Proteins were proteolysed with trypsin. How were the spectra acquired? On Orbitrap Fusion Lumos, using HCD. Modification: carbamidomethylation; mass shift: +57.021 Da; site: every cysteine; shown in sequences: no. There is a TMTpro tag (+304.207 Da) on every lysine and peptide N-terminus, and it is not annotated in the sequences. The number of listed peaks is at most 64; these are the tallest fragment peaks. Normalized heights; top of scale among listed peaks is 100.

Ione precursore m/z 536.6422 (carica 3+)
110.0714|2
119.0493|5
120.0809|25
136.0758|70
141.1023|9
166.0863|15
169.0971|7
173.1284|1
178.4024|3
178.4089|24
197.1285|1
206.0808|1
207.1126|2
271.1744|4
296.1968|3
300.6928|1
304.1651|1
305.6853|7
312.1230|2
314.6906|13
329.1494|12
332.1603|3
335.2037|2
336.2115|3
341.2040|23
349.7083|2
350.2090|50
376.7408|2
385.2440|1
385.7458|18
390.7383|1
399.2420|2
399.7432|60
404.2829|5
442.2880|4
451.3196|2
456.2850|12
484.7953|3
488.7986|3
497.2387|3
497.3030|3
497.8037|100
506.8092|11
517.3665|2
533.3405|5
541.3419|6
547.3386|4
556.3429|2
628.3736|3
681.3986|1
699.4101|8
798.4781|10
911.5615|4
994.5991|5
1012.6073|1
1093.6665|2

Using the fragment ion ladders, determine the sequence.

The precursor m/z of 536.6422 at charge 3+ translates to a neutral mass of 1606.905 Da.

y ions: C-terminus first, starting mass water plus a proton (19.018):
y1 166.0863: +147.0685 = F
y2 329.1494: +163.0631 = Y
y4 497.2387: +168.0893 = tentatively A + P, order unknown
Subtract the last y ion from the whole peptide (MH+): 1110.67 = an unread stretch

b ions read from the N-terminal end; the starting point is a proton (1.007):
b1 404.2829: +403.2756 = V with the terminal +304.21
b2 541.3419: +137.0590 = H
b3 628.3736: +87.0317 = S
b4 699.4101: +71.0365 = A
b5 798.4781: +99.0680 = V
b6 911.5615: +113.0834 = L/I
b7 1012.6073: +101.0458 = T

b 1012.6073 plus y 497.2387 differs from the neutral mass plus two protons by 99.07 = V

These steps get as far as VHSAVLTV[gap 168.0893]YF, leaving the gaps open. L is written for L/I.

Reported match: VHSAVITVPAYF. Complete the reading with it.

PA accounts for the 168.0893 gap (calc. 168.090).
The peptide's calculated mass is 1606.904 Da.

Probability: 99%
Assignments: [(497.80, "b7-H2O++"), (136.08, "immonium Y"), (399.74, "b5++"), (350.21, "b4++"), (120.08, "immonium F"), (341.20, "b4-H2O++"), (166.09, "y1+"), (314.69, "b3++"), (329.15, "y2+"), (456.29, "b6++"), (506.81, "b7++"), (798.48, "b5+"), (141.10, "internal PA-CO"), (699.41, "b4+"), (305.69, "b3-H2O++"), (169.10, "internal PA"), (541.34, "b2+"), (404.28, "b1+"), (994.60, "b7-H2O+"), (271.17, "b2++"), (911.56, "b6+"), (547.34, "b8-H2O++"), (628.37, "b3+"), (497.24, "y4+"), (332.16, "internal PAY"), (556.34, "b8++"), (1093.67, "b8-H2O+"), (110.07, "immonium H"), (1012.61, "b7+"), (681.40, "b4-H2O+"), (197.13, "internal VP"), (385.24, "internal AVIT"), (390.74, "b5-H2O++")]